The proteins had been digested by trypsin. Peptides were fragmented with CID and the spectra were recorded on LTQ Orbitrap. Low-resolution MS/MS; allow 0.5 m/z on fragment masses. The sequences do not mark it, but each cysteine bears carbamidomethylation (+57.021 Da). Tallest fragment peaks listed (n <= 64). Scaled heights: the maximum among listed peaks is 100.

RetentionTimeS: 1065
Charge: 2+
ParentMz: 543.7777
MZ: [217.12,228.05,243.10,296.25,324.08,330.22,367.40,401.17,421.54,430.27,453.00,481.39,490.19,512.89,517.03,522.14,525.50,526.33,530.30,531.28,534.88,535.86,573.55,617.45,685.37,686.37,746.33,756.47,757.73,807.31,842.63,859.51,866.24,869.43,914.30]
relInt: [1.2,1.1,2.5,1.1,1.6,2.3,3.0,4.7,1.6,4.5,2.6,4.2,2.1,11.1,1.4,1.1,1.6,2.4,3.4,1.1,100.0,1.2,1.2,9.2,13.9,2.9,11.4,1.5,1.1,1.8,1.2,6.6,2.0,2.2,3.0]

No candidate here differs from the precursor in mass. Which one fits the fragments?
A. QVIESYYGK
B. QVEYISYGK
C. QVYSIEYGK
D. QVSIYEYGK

Answer: A
Matching b and y ions: 7 for A, 4 for B, 4 for C and 5 for D.

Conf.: confident
Ion assignments:
ion	m/z
y3	367.40
y4	530.30
y5	617.45
y6	746.33
y7	859.51
y7++	430.27
p-H2O++	534.88
y4 iso1	531.28